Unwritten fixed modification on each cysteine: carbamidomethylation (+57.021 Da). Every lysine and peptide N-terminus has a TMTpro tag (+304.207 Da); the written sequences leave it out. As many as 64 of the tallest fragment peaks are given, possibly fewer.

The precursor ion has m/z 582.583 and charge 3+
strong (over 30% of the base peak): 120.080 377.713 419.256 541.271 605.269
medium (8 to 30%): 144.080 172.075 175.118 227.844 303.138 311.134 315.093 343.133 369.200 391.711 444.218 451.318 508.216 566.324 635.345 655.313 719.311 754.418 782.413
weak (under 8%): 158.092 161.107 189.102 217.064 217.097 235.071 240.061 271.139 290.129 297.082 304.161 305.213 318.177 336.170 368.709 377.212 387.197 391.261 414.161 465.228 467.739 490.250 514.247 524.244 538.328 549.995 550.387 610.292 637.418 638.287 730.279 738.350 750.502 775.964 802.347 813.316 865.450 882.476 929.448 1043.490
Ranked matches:
1. NFS(+79.97)FM(+15.99)NPGM(+15.99)ER, 0.99
Modifications: phosphorylation on S3, oxidation on M5 and oxidation on M9 | Chemical formula: C65[13C]7H110N17[15N]2O25PS2 | Calculated mass: 1744.7275 Da | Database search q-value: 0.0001 | Species: Homo sapiens | Measured neutral mass: 1744.727 Da | Stretches of unproven order: S3-M5, G8-M9
Peaks accounted for: 175.118 = y1, 304.161 = y2, 508.216 = y4, 605.269 = y5, 303.138 = y5²⁺, 719.311 = y6, 419.256 = b1, 566.324 = b2, 158.092 = y1-NH3, 387.197 = y3-CH4SO, 217.097 = y3-H2O²⁺, 444.218 = y4-CH4SO, 541.271 = y5-CH4SO, 271.139 = y5-CH4SO²⁺, 655.313 = y6-CH4SO, 802.347 = y7-CH4SO, 635.345 = b3-H3PO4, 782.413 = b4-H3PO4, 929.448 = b5-H3PO4, 1043.490 = b6-H3PO4, 391.261 = a1, 538.328 = a2, 120.080 = immonium F, 305.213 = whole tag

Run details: Sampled organism(s): Homo sapiens. The sample: method: TMTpro 18-plex, Orbitrap HCD MS2. The proteins were cleaved with trypsin. MS2 fragmentation method: HCD.